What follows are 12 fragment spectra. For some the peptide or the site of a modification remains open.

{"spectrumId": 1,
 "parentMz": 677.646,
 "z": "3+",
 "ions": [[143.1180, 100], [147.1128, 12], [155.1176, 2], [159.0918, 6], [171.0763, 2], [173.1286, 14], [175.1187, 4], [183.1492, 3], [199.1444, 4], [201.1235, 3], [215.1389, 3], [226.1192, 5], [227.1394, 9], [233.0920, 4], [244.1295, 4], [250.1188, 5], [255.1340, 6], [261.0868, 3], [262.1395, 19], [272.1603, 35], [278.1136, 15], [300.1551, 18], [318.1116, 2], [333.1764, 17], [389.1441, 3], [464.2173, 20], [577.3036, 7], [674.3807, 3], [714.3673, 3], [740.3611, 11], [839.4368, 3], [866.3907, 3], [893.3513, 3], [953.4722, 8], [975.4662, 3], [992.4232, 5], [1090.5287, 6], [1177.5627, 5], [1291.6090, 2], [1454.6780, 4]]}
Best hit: [Carbamidomethyl]-LEYNYNSHNVYIMADK
Conf.: 65%
Next best: LE[Carbamidomethyl]YNYNSHNVYIMADK (prob. 5%)
Assigned peaks, taking the likeliest candidate:
147.11  y1
262.14  y2
333.18  y3
464.22  y4
577.30  y5
740.36  y6
839.44  y7
953.47  y8
1090.53  y9
1177.56  y10
1291.61  y11
1454.68  y12
866.39  y14 2+
300.16  b2
244.13  y2-H2O
143.12  a1
272.16  a2
250.12  internal-YN-CO
278.11  internal-YN
318.11  internal-MAD

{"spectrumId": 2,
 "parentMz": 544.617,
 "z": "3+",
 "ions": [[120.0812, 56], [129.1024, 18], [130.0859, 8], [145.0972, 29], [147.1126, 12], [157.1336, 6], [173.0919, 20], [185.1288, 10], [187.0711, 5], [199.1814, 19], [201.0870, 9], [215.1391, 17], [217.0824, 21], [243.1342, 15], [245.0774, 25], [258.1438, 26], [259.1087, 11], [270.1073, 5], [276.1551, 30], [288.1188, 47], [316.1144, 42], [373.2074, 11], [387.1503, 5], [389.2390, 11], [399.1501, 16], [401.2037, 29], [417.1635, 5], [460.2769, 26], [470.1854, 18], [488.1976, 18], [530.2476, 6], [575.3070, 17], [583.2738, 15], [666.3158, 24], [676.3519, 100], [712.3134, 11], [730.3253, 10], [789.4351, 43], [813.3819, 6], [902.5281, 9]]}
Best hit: TADEALELITDAIEK
Conf.: 99%
Chemical formula: C70H118N16O28; Bonds covered: 12 of 14; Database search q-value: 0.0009; Residues whose order the peaks leave open: T1-A2, L6-E7
Assigned peaks:
147.11  y1
276.16  y2
389.24  y3
460.28  y4
575.31  y5
676.35  y6
789.44  y7
173.09  b2
288.12  b3
417.16  b4
488.20  b5
730.33  b7
129.10  y1-H2O
130.09  y1-NH3
258.14  y2-H2O
270.11  b3-H2O
399.15  b4-H2O
470.19  b5-H2O
583.27  b6-H2O
712.31  b7-H2O
145.10  a2
157.13  internal-AL-CO
185.13  internal-AL
187.07  internal-AD
201.09  internal-EA
215.14  internal-IT
217.08  internal-TD
243.13  internal-LE
245.08  internal-DE
316.11  internal-ADE
387.15  internal-ADEA
401.20  internal-ITDA

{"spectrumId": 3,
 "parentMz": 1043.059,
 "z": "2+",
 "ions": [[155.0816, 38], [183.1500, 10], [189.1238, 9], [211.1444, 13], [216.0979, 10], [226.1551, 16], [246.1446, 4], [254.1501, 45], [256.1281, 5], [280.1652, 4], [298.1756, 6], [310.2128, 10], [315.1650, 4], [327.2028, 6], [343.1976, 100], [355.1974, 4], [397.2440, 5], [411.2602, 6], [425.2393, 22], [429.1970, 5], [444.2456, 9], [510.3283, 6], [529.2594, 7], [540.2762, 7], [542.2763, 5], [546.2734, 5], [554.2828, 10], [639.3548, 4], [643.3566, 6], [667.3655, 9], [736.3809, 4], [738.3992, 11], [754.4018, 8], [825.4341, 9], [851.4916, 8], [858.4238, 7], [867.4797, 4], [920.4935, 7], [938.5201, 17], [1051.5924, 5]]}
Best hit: LSPLVDELALYDVVNTPGVA
Conf.: 99%
Chemical formula: C95H153N21O31; Bonds covered: 10 of 19; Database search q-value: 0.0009; Residues whose order the peaks leave open: L1-P3, D6-E7, L10-N15, V19-A20
Assigned peaks:
189.12  y2
246.14  y3
343.20  y4
444.25  y5
298.18  b3
411.26  b4
510.33  b5
754.40  b7
867.48  b8
938.52  b9
540.28  y6-H2O
280.17  b3-H2O
736.38  b7-H2O
155.08  internal-PG
183.15  internal-PL-CO
211.14  internal-PL
216.10  internal-NT
254.15  internal-PGV
256.13  internal-TPG
310.21  internal-PLV
315.17  internal-VNT
355.20  internal-TPGV
397.24  internal-SPLV
425.24  internal-PLVD
429.20  internal-DELA
554.28  internal-PLVDE
667.37  internal-PLVDEL

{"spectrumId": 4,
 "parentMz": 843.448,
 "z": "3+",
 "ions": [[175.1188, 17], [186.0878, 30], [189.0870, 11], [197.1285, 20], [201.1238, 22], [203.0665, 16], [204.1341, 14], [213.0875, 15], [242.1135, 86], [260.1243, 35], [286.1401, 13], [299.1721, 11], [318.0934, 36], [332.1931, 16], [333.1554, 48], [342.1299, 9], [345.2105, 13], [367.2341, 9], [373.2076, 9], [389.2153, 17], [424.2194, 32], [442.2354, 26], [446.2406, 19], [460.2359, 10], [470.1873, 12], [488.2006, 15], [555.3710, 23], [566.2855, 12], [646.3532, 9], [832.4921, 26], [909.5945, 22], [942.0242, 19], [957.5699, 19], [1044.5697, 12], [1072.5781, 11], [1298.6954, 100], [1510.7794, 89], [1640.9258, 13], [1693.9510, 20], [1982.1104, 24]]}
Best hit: no peptide assigned

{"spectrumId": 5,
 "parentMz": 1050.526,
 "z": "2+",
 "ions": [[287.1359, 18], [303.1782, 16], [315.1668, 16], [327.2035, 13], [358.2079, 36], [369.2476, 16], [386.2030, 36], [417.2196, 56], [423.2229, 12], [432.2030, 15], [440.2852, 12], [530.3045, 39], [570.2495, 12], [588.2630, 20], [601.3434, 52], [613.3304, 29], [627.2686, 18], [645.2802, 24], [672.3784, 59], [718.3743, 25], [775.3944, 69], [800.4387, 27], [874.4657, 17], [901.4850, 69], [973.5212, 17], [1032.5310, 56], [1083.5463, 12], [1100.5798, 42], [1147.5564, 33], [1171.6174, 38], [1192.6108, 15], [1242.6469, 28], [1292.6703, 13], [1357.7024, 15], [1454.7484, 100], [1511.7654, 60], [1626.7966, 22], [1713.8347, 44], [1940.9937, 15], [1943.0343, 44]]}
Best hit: AASGVSDGPPLDGTVGGKVDGVSG isolated at M+1
Conf.: 90%
Chemical formula: C87H143N25O35; Bonds covered: 11 of 23; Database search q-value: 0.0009; Residues whose order the peaks leave open: A1-G4, P10-L11, G13-T14, G17-G24
Assigned peaks:
718.37  y8
775.39  y9
874.47  y10
1032.53  y12
1147.56  y13
1357.70  y15
1454.75  y16
1511.77  y17
1626.80  y18
1713.83  y19
287.14  b4
386.20  b5
588.26  b7
645.28  b8
1242.65  y14-H2O
570.25  b7-H2O
627.27  b8-H2O
358.21  a5
315.17  internal-ASGV
423.22  internal-PPLD

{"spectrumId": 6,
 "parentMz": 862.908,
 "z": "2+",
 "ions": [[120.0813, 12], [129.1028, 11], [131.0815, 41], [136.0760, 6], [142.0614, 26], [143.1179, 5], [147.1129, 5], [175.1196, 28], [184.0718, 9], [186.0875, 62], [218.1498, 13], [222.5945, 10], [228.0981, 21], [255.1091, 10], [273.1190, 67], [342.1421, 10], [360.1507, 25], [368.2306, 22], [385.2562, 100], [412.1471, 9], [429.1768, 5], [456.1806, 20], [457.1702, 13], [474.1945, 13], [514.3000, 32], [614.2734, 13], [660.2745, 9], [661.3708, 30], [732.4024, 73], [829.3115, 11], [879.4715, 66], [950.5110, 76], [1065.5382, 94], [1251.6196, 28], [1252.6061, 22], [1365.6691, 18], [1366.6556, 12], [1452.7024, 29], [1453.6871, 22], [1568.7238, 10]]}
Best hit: [Carbamidomethyl]-TNSNWDAFAFEPIR
Conf.: 70%
Assigned peaks:
175.12  y1
385.26  y3
514.30  y4
661.37  y5
732.40  y6
879.47  y7
950.51  y8
1065.54  y9
1251.62  y10
1365.67  y11
1452.70  y12
273.12  b2
360.15  b3
474.19  b4
660.27  b5
368.23  y3-NH3
255.11  b2-H2O
342.14  b3-H2O
456.18  b4-H2O
457.17  b4-NH3
829.31  b7-NH3
131.08  a1
120.08  imm. F

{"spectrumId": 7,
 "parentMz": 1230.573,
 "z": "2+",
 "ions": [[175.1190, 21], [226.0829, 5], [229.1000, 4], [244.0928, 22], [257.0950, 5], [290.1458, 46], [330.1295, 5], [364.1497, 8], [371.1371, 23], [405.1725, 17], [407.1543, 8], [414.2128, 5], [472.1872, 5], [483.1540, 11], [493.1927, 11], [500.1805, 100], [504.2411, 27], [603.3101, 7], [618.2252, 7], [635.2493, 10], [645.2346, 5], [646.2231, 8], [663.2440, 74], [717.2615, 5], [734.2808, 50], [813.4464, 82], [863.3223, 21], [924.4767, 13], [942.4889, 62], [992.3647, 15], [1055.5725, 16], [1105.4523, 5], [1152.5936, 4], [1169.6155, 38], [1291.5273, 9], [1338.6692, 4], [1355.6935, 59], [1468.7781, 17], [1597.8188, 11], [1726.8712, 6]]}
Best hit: C[Pyro-carbamidomethyl]INEYAEEIWNIEPLVVDDR
Conf.: 75%
Assigned peaks:
175.12  y1
290.15  y2
405.17  y3
504.24  y4
603.31  y5
813.45  y7
942.49  y8
1055.57  y9
1169.62  y10
1355.69  y11
1468.78  y12
1597.82  y13
1726.87  y14
257.10  b2
371.14  b3
500.18  b4
663.24  b5
734.28  b6
863.32  b7
992.36  b8
1105.45  b9
1291.53  b10
924.48  y8-H2O
1152.59  y10-NH3
1338.67  y11-NH3
483.15  b4-NH3
645.23  b5-H2O
646.22  b5-NH3
717.26  b6-NH3
229.10  a2
472.19  a4
635.25  a5
226.08  internal-NE-H2O
244.09  internal-NE
330.13  internal-AEE
364.15  internal-EYA
407.15  internal-NEY
414.21  internal-IWN
493.19  internal-EYAE

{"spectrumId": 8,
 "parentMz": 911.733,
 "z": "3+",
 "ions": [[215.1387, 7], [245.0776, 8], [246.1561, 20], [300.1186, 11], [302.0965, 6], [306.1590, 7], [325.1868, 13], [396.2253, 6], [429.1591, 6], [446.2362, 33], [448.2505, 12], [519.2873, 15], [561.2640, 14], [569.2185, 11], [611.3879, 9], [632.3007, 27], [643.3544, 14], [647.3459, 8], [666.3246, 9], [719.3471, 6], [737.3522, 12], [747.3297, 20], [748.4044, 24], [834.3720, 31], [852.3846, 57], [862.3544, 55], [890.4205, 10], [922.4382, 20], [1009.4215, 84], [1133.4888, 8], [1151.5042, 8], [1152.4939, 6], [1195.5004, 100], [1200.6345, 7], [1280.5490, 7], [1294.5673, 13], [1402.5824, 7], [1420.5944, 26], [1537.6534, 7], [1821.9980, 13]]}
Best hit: ELTNHAADPSDEGTVWFDDADAEAR isolated at M+1
Conf.: 99%
Chemical formula: C115H166N32O46; Bonds covered: 14 of 24; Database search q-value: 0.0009; Residues whose order the peaks leave open: E1-A6, P9-D11, G13-T14, A22-E23, A24-R25
Assigned peaks:
246.16  y2
446.24  y4
561.26  y5
632.30  y6
747.33  y7
862.35  y8
1009.42  y9
1195.50  y10
1294.57  y11
666.32  b6
737.35  b7
852.38  b8
1151.50  b11
1280.55  b12
719.35  b7-H2O
834.37  b8-H2O
1133.49  b11-H2O
1420.59  b14-H2O
215.14  a2
245.08  internal-DE
300.12  internal-DPS
302.10  internal-DEG
429.16  internal-PSDE

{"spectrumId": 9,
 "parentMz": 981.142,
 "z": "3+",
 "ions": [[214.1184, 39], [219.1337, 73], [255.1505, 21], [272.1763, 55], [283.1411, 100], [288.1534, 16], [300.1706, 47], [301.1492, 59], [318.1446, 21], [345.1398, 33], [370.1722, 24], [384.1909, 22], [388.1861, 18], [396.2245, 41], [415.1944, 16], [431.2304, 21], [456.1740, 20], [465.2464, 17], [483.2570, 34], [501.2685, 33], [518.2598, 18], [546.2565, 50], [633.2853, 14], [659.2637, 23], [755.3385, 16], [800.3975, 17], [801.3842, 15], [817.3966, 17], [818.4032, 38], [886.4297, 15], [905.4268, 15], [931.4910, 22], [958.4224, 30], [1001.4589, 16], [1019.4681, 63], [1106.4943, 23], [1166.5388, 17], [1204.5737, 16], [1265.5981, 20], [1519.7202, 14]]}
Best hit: VNSISPGYIDTGLSDFVGQETQDLWLS
Conf.: 90%
Chemical formula: C131H197N31O46; Bonds covered: 8 of 26; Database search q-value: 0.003; Residues whose order the peaks leave open: V1-N2, I4-S5, P6-Y8, D10-G12, L13-D15, F16-W25, L26-S27
Assigned peaks:
219.13  y2
214.12  b2
301.15  b3
501.27  b5
818.40  b8
931.49  b9
1204.57  b12
1519.72  b15
283.14  b3-H2O
396.22  b4-H2O
483.26  b5-H2O
800.40  b8-H2O
801.38  b8-NH3
272.18  internal-LW-CO
288.15  internal-SIS
300.17  internal-LW
318.14  internal-PGY
345.14  internal-TQD
415.19  internal-DLW
431.23  internal-PGYI
546.26  internal-PGYID

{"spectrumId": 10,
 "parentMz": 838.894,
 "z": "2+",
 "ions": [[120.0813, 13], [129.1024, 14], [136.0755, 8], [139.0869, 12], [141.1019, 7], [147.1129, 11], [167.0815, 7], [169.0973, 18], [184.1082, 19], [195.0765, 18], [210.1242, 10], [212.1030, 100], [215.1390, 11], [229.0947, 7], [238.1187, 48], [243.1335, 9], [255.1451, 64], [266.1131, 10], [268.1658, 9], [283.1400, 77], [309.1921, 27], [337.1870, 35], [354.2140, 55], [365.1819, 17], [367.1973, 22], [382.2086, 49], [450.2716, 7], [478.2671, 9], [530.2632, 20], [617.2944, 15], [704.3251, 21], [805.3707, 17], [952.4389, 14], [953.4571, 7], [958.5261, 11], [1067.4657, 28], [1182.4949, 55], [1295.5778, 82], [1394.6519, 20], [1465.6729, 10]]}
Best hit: [Carbamidomethyl]-GPAVLDDFTSSYGYK
Conf.: 40%
Assigned peaks:
147.11  y1
367.20  y3
530.26  y4
617.29  y5
704.33  y6
805.37  y7
952.44  y8
1067.47  y9
1182.49  y10
1295.58  y11
1394.65  y12
1465.67  y13
212.10  b2
283.14  b3
382.21  b4
129.10  y1-H2O
184.11  a2
255.15  a3
354.21  a4
141.10  internal-PA-CO
169.10  internal-PA
268.17  internal-PAV
120.08  imm. F
136.08  imm. Y

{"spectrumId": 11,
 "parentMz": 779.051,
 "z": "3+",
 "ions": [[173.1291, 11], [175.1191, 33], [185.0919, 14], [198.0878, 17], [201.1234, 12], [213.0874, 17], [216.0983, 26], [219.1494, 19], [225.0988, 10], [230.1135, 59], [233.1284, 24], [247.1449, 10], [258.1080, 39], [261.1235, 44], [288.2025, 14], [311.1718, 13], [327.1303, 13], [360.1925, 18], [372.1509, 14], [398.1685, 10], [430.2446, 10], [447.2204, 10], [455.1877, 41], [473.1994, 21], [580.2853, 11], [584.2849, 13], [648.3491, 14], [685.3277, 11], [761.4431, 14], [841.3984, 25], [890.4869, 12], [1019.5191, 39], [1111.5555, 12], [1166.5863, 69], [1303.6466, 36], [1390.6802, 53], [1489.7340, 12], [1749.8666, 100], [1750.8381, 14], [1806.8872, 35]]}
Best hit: [Carbamidomethyl]-AENTIPYVSHFEEIC[Carbamidomethyl]TLVR
Conf.: 70%
Assigned peaks:
175.12  y1
648.35  y5
1019.52  y8
1166.59  y9
1303.65  y10
1390.68  y11
1489.73  y12
1749.87  y14
258.11  b2
372.15  b3
473.20  b4
455.19  b4-H2O
230.11  a2
198.09  internal-NT-H2O
216.10  internal-NT
225.10  internal-SH
233.13  internal-PY-CO
261.12  internal-PY
360.19  internal-PYV
447.22  internal-PYVS
584.28  internal-PYVSH

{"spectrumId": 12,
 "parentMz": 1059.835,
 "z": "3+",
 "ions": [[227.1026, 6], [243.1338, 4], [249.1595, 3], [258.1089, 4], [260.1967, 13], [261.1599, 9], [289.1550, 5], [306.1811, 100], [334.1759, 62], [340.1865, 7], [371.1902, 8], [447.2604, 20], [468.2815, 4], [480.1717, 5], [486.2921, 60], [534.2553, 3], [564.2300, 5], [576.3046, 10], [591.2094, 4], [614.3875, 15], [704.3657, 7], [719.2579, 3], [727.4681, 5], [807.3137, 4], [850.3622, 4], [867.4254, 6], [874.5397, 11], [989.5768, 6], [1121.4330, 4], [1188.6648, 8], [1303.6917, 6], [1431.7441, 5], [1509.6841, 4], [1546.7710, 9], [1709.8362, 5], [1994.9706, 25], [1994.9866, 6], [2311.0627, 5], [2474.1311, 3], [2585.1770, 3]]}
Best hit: [Carbamidomethyl]-LYIEQYSNDPSTYDQDAQDFLKPEIK
Conf.: 75%
Assigned peaks:
260.20  y2
486.29  y4
614.39  y5
727.47  y6
874.54  y7
989.58  y8
1188.66  y10
1303.69  y11
1431.74  y12
1546.77  y13
1709.84  y14
1994.97  y17
2311.06  y20
2474.13  y21
334.18  b2
447.26  b3
576.30  b4
704.37  b5
867.43  b6
468.28  y4-H2O
2585.18  y22-NH3
306.18  a2
227.10  internal-PE
243.13  internal-IE
258.11  internal-EQ
261.16  internal-FL
340.19  internal-PEI
371.19  internal-IEQ
480.17  internal-YSND
534.26  internal-YIEQ
564.23  internal-PSTYD

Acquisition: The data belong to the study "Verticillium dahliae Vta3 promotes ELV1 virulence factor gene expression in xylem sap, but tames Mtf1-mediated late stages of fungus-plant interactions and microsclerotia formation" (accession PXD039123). Organism(s): Verticillium dahliae JR2. Mycelium grown 5 days in potato dextrose medium; protein extraction, GFP-Trap agarose pull-down, chloroform-methanol extraction, trypsin digest with RapiGest, StageTip cleanup; nanoLC-MS/MS on Q Exactive HF (HCD), MaxQuant/Perseus label-free analysis. The protein sample was treated with trypsin for digestion. Instrument for these spectra: Q Exactive HF. The peak lists were processed by MaxQuant, which moves fragments of known charge to their 1+ m/z.